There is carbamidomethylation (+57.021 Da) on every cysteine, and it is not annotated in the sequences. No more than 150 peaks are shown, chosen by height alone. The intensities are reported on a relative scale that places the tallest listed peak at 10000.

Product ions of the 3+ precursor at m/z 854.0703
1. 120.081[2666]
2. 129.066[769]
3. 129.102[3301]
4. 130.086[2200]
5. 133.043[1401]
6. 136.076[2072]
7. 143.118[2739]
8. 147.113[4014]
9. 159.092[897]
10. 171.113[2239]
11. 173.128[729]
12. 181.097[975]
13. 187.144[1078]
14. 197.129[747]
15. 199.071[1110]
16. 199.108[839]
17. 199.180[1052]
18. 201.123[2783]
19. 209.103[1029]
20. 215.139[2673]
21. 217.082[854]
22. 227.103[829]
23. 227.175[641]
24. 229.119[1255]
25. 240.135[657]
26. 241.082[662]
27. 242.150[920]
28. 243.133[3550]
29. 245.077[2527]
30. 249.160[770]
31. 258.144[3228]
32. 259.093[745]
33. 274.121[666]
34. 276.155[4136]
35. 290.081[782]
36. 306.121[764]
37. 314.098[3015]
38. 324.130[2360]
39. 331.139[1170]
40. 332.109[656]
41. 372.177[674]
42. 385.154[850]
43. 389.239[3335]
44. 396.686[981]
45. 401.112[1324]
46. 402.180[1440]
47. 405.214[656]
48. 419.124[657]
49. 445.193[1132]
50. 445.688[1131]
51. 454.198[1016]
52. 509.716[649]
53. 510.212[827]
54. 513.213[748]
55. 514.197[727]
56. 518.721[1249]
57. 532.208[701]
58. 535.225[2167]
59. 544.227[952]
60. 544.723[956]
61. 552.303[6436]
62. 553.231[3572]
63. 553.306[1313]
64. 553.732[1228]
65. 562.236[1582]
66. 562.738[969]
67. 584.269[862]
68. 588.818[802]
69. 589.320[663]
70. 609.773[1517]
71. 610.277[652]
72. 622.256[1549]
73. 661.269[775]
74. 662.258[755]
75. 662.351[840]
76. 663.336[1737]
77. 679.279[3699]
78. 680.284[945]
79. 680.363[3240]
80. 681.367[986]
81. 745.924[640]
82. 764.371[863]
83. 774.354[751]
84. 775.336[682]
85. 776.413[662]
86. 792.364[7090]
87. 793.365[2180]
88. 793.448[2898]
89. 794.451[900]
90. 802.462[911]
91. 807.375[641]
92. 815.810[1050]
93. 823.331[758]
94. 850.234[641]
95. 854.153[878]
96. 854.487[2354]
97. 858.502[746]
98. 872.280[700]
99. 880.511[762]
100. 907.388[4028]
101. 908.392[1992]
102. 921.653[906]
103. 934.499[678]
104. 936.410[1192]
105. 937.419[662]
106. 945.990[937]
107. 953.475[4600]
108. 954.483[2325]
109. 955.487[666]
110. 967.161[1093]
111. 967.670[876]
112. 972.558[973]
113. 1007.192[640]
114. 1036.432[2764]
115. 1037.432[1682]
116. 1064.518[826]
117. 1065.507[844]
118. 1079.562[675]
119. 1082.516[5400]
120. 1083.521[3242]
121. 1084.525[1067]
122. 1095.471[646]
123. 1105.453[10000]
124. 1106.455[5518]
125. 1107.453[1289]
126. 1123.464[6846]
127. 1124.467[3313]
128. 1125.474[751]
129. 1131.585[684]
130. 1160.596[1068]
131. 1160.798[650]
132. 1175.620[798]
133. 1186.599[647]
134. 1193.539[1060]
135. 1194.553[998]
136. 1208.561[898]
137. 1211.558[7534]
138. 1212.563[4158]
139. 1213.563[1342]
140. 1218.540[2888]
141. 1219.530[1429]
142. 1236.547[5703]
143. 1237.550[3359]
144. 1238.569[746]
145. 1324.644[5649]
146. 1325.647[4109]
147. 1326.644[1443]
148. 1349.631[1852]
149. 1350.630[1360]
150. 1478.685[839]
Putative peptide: HADPNSGLDESILEECLQYLEK (almost certain)
PTMs: only the fixed ones; Precursor error: +3.6 ppm; Intensity explained: 84%; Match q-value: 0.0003; Termini: one end was not made by the enzyme
Peaks accounted for: 1105.453 -> b11-18, 1211.558 -> y9, 792.364 -> b8, 1123.464 -> b11, 552.303 -> y4, 1236.547 -> b12, 1324.644 -> y10, 1106.455 -> b11-18 iso1, 1082.516 -> y8, 953.475 -> y7, 1212.563 -> y9 iso1, 276.155 -> y2, 1325.647 -> y10 iso1, 907.388 -> b9, 147.113 -> y1, 679.279 -> b7, 553.231 -> b11-18^2, 243.133 -> int LE, 1237.550 -> b12 iso1, 389.239 -> y3, 1124.467 -> b11 iso1, 129.102 -> y1-18, 1083.521 -> y8 iso1, 680.363 -> y5, 258.144 -> y2-18, 314.098 -> int DES-18, 793.448 -> y6, 1218.540 -> b12-18, 201.123 -> int SI, 1036.432 -> b10, 143.118 -> int GL-28, 215.139 -> int LE-28, 245.077 -> int DE, 324.130 -> b3, 954.483 -> y7 iso1, 171.113 -> int GL, 130.086 -> y1-17, 793.365 -> b8 iso1, 535.225 -> b5, 136.076 -> Y immonium, 908.392 -> b9 iso1, 1349.631 -> b13, 663.336 -> y5-17, 1037.432 -> b10 iso1, 562.236 -> b11^2, 622.256 -> b6, 609.773 -> b12-18^2, 1326.644 -> y10 iso2, 402.180 -> int CLQ, 133.043 -> C(cam) immonium, 1350.630 -> b13 iso1, 1213.563 -> y9 iso2, 401.112 -> int EEC-18, 553.306 -> y4 iso1, 1107.453 -> b11-18 iso2, 229.119 -> int LD, 518.721 -> b10^2, 553.732 -> b11-18^2 iso1, 331.139 -> b7-18^2, 445.193 -> b9-18^2, 445.688 -> b9-17^2, 199.071 -> int ES-18, 1084.525 -> y8 iso2, 1193.539 -> y9-18, 199.180 -> int IL-28, 209.103 -> b2, 454.198 -> b9^2, 1194.553 -> y9-18 iso1, 681.367 -> y5 iso1, 396.686 -> b8^2, 562.738 -> b11^2 iso1, 680.284 -> b7 iso1, 242.150 -> int LQ, 794.451 -> y6 iso1, 1208.561 -> a12, 764.371 -> a8, 584.269 -> int PNSGLD, 217.082 -> int ES, 662.351 -> y5-18, 1478.685 -> b14, 290.081 -> int EC, 661.269 -> b7-18, 306.121 -> b3-18, 662.258 -> b7-17, 774.354 -> b8-18, 1125.474 -> b11 iso2, 259.093 -> int EE, 173.128 -> int SI-28, 532.208 -> int LEEC, 775.336 -> b8-17, 372.177 -> int LEE, 274.121 -> int CL, 955.487 -> y7 iso2, 241.082 -> int EE-18, 776.413 -> y6-17, 419.124 -> int EEC, 332.109 -> int DES, 405.214 -> int LQY, 610.277 -> b12-18^2 iso1, 509.716 -> b10-18^2, 1095.471 -> a11, 227.175 -> int IL

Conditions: Enzymatic digestion was performed using trypsin. The spectra come from Orbitrap Exploris 480, and fragmentation was by HCD.